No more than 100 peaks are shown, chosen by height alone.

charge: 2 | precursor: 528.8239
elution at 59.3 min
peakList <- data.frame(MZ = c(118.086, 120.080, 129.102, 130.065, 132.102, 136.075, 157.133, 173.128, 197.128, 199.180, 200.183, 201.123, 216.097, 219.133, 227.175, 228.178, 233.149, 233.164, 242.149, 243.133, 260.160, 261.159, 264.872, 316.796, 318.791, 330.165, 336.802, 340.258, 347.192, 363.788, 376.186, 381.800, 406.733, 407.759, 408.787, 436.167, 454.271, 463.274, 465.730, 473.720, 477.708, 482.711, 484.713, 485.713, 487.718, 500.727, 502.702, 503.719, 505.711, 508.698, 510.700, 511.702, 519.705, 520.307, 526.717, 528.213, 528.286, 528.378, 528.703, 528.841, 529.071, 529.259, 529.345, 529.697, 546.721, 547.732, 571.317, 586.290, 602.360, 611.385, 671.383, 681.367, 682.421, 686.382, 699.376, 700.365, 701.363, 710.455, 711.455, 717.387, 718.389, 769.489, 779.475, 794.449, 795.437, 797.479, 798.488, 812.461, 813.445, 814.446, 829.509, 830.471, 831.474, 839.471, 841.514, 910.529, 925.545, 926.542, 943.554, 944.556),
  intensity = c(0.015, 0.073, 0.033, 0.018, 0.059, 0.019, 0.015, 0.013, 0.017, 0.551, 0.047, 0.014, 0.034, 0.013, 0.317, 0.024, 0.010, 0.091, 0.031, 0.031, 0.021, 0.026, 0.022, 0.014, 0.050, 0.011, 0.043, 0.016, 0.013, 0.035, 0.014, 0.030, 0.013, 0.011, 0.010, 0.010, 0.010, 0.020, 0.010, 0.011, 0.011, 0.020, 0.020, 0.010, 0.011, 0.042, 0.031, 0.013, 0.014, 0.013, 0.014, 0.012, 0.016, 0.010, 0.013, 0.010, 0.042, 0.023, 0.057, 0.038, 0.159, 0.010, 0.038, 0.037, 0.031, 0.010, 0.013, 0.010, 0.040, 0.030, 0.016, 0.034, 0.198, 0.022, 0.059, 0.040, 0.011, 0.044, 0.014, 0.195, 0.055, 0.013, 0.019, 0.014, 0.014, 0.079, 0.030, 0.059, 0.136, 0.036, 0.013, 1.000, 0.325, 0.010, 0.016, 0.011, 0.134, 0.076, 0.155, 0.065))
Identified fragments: y(1) +I 132.102, y(2) +Q 260.160, y(3) +S 347.192, y(5) +RV 602.360, y(6) +D 717.387, y(7) +L 830.471, y(8) +L 943.554, b(2) +LL 227.175, b(3) +L 340.258, b(5) +DR 611.385, b(6) +V 710.455, b(7) +S 797.479, b(8) +Q 925.545, b(8)++ 463.274, y(2)-H2O 242.149, y(2)-NH3 243.133, y(3)-NH3 330.165, y(6)-H2O 699.376, y(6)-NH3 700.365, y(7)-H2O 812.461, y(7)-NH3 813.445, y(7)-H2O++ 406.733, b(7)-H2O 779.475, b(8)-H2O++ 454.271, a(2) 199.180, a(7) 769.489, parent-NH3++ 520.307, internal SQ 216.097, a(2) isotope 200.183, b(2) isotope 228.178, y(6)-NH3 isotope 701.363, b(6) isotope 711.455, y(6) isotope 718.389, b(7) isotope 798.488, y(7)-NH3 isotope 814.446, y(7) isotope 831.474, b(8) isotope 926.542, y(8) isotope 944.556
Interpretation: LLLDRVSQI
Est. probability: 0.99
Other candidates: n/a
PTMs: none
Molecular formula: C47H85N13O14
Matched intensity: 69%
Protein: UDP-glucuronosyltransferase 3A1 (UGT3A1, Q6NUS8)
Precursor neutral mass: 1055.633 Da
Likely also present: FLDPRPLTV (2+), giving y(1) 118.086, y(2) 219.133, b(2) 261.159, b(3) 376.186, y(6) 682.421, b(7) 839.471, y(8) 910.529

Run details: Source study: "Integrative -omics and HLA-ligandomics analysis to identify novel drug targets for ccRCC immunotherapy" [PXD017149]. Sampled organism(s): Homo sapiens. HLA class I (W6/32) and class II (Tü39, L243) peptide complexes immunoaffinity purified from tissue; peptides analysed by reversed-phase nanoLC-MS/MS on LTQ Orbitrap, five technical replicates per sample; Proteome Discoverer search, unspecific cleavage, 5% FDR. Sample conditions: material: tumor tissue; clinical group: clear cell renal cell carcinoma; extract: HLA class I peptides (W6/32 immunoprecipitation). A protease was not used on the sample before the peptides were measured. Fragmentation: HCD; instrument: LTQ Orbitrap.